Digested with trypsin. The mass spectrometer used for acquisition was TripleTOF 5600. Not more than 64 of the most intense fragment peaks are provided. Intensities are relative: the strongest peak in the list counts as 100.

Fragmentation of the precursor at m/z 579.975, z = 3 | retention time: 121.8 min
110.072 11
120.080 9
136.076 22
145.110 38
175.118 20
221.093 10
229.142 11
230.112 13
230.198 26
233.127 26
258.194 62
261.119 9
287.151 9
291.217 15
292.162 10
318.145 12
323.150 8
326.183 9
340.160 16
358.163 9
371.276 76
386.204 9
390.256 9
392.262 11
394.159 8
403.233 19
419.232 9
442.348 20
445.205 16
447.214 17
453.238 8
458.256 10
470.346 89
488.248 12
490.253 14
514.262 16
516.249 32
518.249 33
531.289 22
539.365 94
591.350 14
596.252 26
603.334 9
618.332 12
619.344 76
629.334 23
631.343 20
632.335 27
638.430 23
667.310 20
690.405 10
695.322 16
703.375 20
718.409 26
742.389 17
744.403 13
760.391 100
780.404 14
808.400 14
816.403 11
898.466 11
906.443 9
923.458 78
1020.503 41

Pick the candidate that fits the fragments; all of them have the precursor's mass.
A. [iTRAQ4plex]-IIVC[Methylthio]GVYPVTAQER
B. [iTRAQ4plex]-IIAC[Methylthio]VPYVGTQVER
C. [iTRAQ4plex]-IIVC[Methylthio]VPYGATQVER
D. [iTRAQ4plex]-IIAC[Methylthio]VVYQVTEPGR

C.

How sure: 99%
Assignments: immonium Y (136.076), cleaved tag (145.110), y1 (175.118), int. YG (221.093), int. TQ (230.112), a1 (230.198), b1 (258.194), int. PYG (318.145), b2 (371.276), y3-NH3 (386.204), y3 (403.233), a3 (442.348), b3 (470.346), y4-NH3 (514.262), y4 (531.289), a4 (591.350), b4 (619.344), y5 (632.335), y6 (703.375), b5 (718.409), y7-H2O (742.389), y7 (760.391), y8-NH3 (906.443), y8 (923.458), y9 (1020.503)